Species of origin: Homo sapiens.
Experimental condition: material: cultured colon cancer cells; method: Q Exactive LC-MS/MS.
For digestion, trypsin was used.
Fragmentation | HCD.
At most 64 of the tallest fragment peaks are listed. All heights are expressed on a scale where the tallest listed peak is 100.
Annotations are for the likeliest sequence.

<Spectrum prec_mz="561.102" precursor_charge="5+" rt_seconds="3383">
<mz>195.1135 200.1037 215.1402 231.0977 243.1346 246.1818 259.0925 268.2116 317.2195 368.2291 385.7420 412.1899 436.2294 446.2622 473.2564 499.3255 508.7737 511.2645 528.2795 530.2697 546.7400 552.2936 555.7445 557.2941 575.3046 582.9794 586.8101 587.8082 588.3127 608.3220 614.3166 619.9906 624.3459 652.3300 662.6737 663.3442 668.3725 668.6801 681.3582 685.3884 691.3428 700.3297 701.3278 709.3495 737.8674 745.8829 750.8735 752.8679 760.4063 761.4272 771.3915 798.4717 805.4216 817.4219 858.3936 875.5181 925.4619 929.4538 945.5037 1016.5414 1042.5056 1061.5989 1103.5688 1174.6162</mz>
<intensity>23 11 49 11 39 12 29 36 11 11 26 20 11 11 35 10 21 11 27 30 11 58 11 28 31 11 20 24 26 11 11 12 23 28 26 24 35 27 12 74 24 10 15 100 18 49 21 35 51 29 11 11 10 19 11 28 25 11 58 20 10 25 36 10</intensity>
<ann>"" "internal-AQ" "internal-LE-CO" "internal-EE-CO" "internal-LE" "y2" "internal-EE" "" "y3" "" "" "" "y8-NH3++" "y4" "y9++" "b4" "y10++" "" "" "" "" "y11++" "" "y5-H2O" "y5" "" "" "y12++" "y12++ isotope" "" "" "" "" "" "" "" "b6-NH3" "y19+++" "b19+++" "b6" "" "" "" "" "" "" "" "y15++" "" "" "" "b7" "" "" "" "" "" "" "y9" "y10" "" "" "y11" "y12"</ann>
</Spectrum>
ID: KKLEGELEELKAQMASAGQGKEEAVK [near certain]
Chemical formula: C119H205N33O42S; Theoretical neutral mass: 2800.4641 Da; Bonds covered: 13 of 25; Protein: Myosin-14 (MYH14, Q7Z406); Location: 1637-1662; Protein's organism: Homo sapiens